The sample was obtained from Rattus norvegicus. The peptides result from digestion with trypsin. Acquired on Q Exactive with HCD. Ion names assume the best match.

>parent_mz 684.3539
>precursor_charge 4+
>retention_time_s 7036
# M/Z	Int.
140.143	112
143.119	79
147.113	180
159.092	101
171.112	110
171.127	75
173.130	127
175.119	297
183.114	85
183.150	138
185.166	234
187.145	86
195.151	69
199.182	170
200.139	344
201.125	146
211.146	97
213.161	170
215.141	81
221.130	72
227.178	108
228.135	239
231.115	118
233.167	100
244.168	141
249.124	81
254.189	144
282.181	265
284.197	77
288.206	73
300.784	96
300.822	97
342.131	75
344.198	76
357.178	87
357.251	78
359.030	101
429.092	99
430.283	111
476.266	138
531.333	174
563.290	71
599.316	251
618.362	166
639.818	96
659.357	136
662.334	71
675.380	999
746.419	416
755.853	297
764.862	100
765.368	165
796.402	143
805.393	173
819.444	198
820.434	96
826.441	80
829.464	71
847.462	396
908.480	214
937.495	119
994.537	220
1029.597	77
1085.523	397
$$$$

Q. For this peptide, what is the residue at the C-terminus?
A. Arginine (R)

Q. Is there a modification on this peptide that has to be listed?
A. No, none to report.

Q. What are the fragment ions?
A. 175.119 y1, 288.206 y2, 430.283 y4, 531.333 y5, 618.362 y6, 675.380 y7, 746.419 y8, 847.462 y9, 994.537 y10, 213.161 b2, 937.495 b8, 639.818 b11²⁺, 764.862 b13²⁺, 829.464 y9-H2O, 195.151 b2-H2O, 755.853 b13-H2O²⁺, 805.393 b14-H2O²⁺, 185.166 a2, 187.145 internal-LT-CO, 215.141 internal-LT, 221.130 internal-FT-CO, 231.115 internal-FT-H2O, 249.124 internal-FT, 342.131 internal-PED, 765.368 b13²⁺ 13C

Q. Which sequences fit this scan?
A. VLTHFHTTPEDYSVIFTAGSTAALR (very strong)